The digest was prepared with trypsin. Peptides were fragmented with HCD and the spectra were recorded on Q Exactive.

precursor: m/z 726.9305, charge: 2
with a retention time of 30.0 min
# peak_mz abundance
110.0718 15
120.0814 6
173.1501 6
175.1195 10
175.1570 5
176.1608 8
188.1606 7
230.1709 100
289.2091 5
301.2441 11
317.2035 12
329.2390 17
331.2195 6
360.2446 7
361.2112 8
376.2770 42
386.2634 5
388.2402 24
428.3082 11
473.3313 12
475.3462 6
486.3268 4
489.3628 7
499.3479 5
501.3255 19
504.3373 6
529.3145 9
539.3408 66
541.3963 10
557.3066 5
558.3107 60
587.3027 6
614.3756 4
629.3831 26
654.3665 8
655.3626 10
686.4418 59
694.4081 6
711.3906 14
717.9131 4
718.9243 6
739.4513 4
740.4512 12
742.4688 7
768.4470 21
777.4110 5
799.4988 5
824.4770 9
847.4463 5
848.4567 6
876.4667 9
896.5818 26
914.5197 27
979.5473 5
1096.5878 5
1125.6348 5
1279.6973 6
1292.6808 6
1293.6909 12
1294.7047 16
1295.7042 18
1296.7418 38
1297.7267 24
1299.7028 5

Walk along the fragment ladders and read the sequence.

The precursor m/z of 726.9305 at charge 2+ translates to a neutral mass of 1451.846 Da.

y series read C-terminus first; origin at water plus a proton (19.018):
y1 376.2770: +357.2592 = K(+229.16)
y2 539.3408: +163.0638 = Y
y3 654.3665: +115.0257 = possibly D
y4 711.3906: +57.0241 = G
y5 824.4770: +113.0864 = L/I
Last y ion to whole peptide (MH+): 628.38 = a gap, left open

b-ion ladder, read starting at the N-terminus, from a single proton (1.007):
b1 317.2035: +316.1962 = S with the terminal +229.16
b2 388.2402: +71.0367 = A
b3 501.3255: +113.0853 = L/I
b4 629.3831: +128.0576 = Q
b5 742.4688: +113.0857 = L/I
b7 914.5197: +172.0509 = a mass that would fit D + G
MH+ minus water minus the last b ion: 520.32 = a mass that would fit K(+229.16) + Y

Sequence with mass gaps: [TMT6plex]-SALQLG(115.0257 Da)YK[TMT6plex]. L stands for leucine or isoleucine, which have the same mass.

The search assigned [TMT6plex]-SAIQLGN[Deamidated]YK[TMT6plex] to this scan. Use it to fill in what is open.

N[Deamidated] weighs 115.027, for the gap of 115.0257.
The peptide's calculated mass is 1451.839 Da.

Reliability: 99%
Peak labels: 230.1709 is intact tag | 539.3408 is y2 | 376.2770 is y1 | 914.5197 is b7 | 629.3831 is b4 | 388.2402 is b2 | 501.3255 is b3 | 711.3906 is y4 | 473.3313 is a3 | 317.2035 is b1 | 824.4770 is y5 | 654.3665 is y3 | 742.4688 is b5 | 360.2446 is a2 | 289.2091 is a1